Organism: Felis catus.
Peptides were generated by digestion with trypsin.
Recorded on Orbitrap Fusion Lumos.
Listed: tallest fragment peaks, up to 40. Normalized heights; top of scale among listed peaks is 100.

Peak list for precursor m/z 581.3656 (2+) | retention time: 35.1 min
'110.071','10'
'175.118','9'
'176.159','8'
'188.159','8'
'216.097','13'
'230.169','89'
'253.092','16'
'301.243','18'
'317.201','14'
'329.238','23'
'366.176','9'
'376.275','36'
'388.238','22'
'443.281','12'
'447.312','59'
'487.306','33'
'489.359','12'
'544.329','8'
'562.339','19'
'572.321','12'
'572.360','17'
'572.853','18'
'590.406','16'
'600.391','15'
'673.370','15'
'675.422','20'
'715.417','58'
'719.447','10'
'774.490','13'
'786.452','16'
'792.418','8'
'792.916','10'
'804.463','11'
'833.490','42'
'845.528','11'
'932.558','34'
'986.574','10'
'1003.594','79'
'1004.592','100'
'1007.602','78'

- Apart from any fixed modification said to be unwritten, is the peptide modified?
  Yes, specifically a TMT 6/10/11-plex tag on the N-terminus and a TMT 6/10/11-plex tag on K7.

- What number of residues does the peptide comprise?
  7 residues.

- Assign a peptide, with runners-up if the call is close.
  (tmt)-VASGELK(tmt), probable, 90%

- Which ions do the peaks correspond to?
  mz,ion
216.10,internal ASG
230.17,cleaved tag
301.24,a1
329.24,b1
376.28,y1
487.31,b3
489.36,y2
544.33,b4
572.36,p-H2O++
572.85,p-NH3++
600.39,y3-H2O
673.37,b5
675.42,y4
786.45,b6
833.49,y6

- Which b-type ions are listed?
  b1, b3, b4, b5 and b6.